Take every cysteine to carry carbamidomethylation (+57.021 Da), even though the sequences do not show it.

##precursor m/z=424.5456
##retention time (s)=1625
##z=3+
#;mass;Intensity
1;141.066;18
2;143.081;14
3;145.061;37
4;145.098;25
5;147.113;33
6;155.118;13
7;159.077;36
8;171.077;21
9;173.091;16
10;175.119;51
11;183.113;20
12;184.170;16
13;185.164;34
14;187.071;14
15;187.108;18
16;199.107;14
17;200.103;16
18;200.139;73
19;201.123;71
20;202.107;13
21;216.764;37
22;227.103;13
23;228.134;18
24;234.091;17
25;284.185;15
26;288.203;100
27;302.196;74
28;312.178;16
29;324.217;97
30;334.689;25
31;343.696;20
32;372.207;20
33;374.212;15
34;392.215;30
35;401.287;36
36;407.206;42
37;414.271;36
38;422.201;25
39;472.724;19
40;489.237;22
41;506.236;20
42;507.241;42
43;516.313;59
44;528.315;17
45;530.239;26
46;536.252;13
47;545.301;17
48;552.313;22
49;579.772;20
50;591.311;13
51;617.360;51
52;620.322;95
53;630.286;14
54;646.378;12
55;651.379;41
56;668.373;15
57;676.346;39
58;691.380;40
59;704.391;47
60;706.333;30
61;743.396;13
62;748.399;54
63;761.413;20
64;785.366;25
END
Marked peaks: y1 at 175.119; a2 at 185.164; y2 at 288.203; y7^2 at 422.201; y8^2 at 472.724; y9^2 at 530.239; y10^2 at 579.772; y5 at 591.311; y6 at 706.333
Peptide matches:
- LVDTHDSTDLR [0.99]
Modified residues: none | Calculated mass: 1270.6153 Da | Precursor mass error: -0.3 ppm | Share of listed intensity explained: 16% | Bonds covered: 8 of 10 | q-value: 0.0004 | Precursor neutral mass: 1270.615 Da | Order taken from the database: S7-D9

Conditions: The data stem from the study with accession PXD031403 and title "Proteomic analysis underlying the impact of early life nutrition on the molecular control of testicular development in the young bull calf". The sample originates from Bos taurus. The sample: material: testes parenchyma. Digest: trypsin. Peptides were fragmented with HCD and the spectra were recorded on Q Exactive.